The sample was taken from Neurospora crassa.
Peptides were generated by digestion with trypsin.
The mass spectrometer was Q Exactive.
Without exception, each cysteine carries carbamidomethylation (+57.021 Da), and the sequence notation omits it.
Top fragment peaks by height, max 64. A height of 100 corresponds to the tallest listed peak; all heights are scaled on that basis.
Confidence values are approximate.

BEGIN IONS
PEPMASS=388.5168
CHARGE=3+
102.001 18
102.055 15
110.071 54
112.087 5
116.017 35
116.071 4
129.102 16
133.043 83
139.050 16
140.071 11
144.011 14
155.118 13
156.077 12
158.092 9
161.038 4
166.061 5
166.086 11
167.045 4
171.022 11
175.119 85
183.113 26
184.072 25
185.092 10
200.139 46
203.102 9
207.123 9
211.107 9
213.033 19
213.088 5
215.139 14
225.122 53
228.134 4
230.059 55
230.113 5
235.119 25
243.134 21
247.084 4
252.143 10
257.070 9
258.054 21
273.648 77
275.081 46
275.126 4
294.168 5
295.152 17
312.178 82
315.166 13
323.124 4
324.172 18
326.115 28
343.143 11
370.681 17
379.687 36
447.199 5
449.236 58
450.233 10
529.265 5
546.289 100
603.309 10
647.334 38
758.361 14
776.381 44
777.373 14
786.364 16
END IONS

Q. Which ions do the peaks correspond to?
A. 175.119 y1, 312.178 y2, 449.236 y3, 225.122 y3++, 546.289 y4, 273.648 y4++, 647.334 y5, 324.172 y5++, 776.381 y6, 275.081 b2, 158.092 y1-NH3, 294.168 y2-H2O, 295.152 y2-NH3, 529.265 y4-NH3, 315.166 y5-H2O++, 379.687 y6-H2O++, 257.070 b2-H2O, 258.054 b2-NH3, 133.043 a1, 247.084 a2, 200.139 internal NI-CO, 207.123 internal PH-CO, 215.139 internal IE-CO, 228.134 internal NI, 235.119 internal PH, 243.134 internal IE, 275.126 internal HH, 102.055 imm E, 110.071 imm H, 112.087 imm R-NH3

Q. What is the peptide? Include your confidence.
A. CNIETPHHR (99%)

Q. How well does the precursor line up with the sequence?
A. The theoretical m/z is 388.5173, which gives an error of -1.4 ppm.

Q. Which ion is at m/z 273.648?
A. Ion y4++ is the peak at m/z 273.648: the last 4 residues (PHHR), charge 2+.

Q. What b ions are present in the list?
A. b2.